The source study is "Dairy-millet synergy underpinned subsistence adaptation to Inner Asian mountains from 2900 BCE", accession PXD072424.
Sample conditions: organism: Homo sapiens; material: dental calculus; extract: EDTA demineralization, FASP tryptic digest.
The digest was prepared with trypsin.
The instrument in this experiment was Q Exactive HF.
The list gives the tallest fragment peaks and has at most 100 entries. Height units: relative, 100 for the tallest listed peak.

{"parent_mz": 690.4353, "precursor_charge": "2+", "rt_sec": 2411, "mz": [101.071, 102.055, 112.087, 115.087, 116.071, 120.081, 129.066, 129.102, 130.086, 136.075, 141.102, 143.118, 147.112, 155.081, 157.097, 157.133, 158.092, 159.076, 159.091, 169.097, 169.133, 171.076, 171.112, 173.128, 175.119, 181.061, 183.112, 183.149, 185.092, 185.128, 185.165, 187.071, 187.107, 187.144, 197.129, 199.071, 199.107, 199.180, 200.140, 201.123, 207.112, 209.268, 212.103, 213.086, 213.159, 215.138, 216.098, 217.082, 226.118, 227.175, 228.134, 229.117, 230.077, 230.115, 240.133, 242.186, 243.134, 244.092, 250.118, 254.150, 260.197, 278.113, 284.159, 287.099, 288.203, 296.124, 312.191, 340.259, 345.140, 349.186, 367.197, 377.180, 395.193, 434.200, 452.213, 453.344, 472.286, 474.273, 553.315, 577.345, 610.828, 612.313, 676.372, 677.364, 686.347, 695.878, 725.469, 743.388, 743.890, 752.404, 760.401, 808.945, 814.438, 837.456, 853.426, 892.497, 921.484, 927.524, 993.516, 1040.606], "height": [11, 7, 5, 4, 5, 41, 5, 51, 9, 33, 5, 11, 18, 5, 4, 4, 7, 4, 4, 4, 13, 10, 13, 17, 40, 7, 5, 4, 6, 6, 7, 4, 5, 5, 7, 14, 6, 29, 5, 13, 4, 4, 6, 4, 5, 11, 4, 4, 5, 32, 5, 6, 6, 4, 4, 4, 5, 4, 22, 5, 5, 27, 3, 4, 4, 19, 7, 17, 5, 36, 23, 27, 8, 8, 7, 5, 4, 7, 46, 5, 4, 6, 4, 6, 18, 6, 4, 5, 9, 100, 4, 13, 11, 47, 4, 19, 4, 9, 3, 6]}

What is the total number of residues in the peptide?
The peptide has 12 residues.

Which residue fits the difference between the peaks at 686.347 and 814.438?
The distance between the peaks is 128.091, which fits the residue mass of lysine (K), 128.095.

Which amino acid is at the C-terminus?
Residue: arginine (R).

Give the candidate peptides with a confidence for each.
ILILLKPDAVER, probability 99%

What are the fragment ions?
175.119: y1 +R, 474.273: y4 +AVE, 686.347: y6 +PD, 814.438: y7 +K, 927.524: y8 +L, 1040.606: y9 +L, 577.345: y10++ +I, 227.175: b2 +IL, 340.259: b3 +I, 453.344: b4 +L, 158.092: y1-NH3, 199.180: a2, 102.055: immonium E, 112.087: immonium R-NH3

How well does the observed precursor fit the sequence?
Taking 690.4347 as the calculated m/z, the error equals +0.9 ppm.

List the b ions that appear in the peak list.
b2, b3 and b4.

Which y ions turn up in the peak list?
y1, y4, y6, y7, y8, y9 and y10.